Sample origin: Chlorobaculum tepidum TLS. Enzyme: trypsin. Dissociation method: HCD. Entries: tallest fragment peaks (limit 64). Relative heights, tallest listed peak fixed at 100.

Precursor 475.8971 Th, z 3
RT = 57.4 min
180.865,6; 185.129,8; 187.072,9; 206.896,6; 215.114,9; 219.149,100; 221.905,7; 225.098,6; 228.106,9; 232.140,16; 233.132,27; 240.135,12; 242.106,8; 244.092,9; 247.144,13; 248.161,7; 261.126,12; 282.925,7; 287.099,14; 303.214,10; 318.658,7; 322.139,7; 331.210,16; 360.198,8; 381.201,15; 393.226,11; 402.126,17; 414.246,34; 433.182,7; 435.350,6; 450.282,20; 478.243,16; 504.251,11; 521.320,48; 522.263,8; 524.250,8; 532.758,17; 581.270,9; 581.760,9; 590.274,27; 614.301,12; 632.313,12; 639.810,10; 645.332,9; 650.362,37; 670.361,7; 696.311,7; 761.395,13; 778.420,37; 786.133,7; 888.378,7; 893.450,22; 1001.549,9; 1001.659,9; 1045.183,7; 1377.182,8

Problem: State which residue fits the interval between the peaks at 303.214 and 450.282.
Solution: They sit 147.068 apart, and that matches phenylalanine (F) (residue mass 147.068).

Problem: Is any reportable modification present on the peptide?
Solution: Nope.

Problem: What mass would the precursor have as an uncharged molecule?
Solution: Result 1424.669 Da; calc: (m/z − 1.00728) × 3.

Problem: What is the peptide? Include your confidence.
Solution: FVDGNDQEAFRK [99%]

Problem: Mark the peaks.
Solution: 219.149 a2, 244.092 int DQ, 247.144 b2, 287.099 int DGN, 303.214 y2, 381.201 y6-NH3^2, 402.126 int DGND, 450.282 y3, 504.251 y8^2, 521.320 y4, 524.250 y9-NH3^2, 532.758 y9^2, 581.270 y10-H2O^2, 581.760 y10-NH3^2, 590.274 y10^2, 639.810 y11^2, 650.362 y5, 761.395 y6-NH3, 778.420 y6, 893.450 y7